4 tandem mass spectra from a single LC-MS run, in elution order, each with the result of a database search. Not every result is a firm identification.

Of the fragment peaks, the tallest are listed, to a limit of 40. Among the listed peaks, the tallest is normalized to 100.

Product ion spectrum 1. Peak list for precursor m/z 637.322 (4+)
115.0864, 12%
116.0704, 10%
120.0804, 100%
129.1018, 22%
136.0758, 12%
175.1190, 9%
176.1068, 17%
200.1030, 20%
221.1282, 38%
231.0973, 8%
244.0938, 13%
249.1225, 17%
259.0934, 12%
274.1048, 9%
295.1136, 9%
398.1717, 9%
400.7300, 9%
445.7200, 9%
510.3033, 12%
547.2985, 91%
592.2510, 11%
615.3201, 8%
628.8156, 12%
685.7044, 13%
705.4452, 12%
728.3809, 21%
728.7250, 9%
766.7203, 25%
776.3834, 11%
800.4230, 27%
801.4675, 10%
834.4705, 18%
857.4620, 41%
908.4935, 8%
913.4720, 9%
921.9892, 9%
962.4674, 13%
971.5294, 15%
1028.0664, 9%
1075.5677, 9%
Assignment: FTDGALVQHQEWDGKESTITRK [0.60]
Peaks accounted for:
120.0804 immonium F
129.1018 y1-H2O
221.1282 a2
244.0938 internal-DGA
249.1225 b2
274.1048 internal-TDG
510.3033 y9++
685.7044 y17+++
728.3809 y19+++
766.7203 y20+++
834.4705 y7

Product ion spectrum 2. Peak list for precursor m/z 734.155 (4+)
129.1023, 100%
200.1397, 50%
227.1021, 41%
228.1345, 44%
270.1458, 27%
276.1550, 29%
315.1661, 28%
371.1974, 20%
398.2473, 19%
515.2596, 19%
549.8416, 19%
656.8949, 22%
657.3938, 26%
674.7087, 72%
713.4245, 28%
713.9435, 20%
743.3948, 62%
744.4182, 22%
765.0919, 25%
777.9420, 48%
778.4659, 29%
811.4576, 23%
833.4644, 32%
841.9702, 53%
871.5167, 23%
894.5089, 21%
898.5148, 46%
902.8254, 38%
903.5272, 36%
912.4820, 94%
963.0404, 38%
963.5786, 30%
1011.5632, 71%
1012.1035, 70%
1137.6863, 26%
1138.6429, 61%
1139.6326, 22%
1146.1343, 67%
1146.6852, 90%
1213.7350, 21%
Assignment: GGLSEAKPATPEIQEIVDKVKPQLEEK [0.90]
Peaks accounted for:
129.1023 y1-H2O
200.1397 a3
227.1021 internal-PE
228.1345 b3
270.1458 internal-PAT
276.1550 y2
315.1661 b4
674.7087 y17+++
713.4245 y12++
743.3948 y6
777.9420 y13++
833.4644 y14-NH3++
841.9702 y14++
898.5148 y15++
902.8254 y24+++
912.4820 b10
963.0404 y16++
1011.5632 y17++
1146.1343 y20++

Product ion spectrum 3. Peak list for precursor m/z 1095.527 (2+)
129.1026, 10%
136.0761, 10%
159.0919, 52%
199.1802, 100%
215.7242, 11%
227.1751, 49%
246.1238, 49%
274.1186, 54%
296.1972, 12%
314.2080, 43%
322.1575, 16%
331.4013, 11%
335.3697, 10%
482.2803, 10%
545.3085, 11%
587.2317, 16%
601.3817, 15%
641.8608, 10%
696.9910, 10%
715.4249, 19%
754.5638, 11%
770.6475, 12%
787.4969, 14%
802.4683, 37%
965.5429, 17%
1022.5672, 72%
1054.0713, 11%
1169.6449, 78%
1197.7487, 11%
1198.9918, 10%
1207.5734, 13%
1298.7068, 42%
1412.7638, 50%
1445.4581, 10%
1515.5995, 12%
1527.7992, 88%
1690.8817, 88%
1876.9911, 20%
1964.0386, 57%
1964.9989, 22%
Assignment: LISWYDNEFGYSNRVVDL [0.60]
Peaks accounted for:
136.0761 immonium Y
159.0919 immonium W
199.1802 a2
227.1751 b2
296.1972 b3-H2O
314.2080 b3
482.2803 b4-H2O

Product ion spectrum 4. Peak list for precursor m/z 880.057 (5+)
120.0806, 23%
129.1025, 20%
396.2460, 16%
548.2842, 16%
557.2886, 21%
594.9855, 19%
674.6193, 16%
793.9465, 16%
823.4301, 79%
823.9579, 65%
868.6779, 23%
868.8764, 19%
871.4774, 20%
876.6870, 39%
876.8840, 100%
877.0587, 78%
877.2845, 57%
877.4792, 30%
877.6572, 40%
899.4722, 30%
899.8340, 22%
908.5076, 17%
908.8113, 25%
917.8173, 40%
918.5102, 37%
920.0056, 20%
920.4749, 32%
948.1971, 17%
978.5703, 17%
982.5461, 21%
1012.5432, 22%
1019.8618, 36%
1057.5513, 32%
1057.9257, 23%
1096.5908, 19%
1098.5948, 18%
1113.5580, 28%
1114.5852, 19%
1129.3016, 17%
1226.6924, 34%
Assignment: (+42.01)-SQLERNIETIINTFHQYSVKLGHPDTLNQGEFKELVR [0.60]
Peaks accounted for:
120.0806 immonium F
396.2460 y6++
548.2842 b9-H2O++
557.2886 b9++
594.9855 y15+++
823.4301 y14++
917.8173 b23+++
920.4749 y16++
1019.8618 y26+++
1057.5513 y27+++
1113.5580 b9

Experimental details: Source organism: Homo sapiens. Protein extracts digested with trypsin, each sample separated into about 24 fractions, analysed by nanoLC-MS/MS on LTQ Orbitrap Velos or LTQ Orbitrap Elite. Fragmentation by HCD.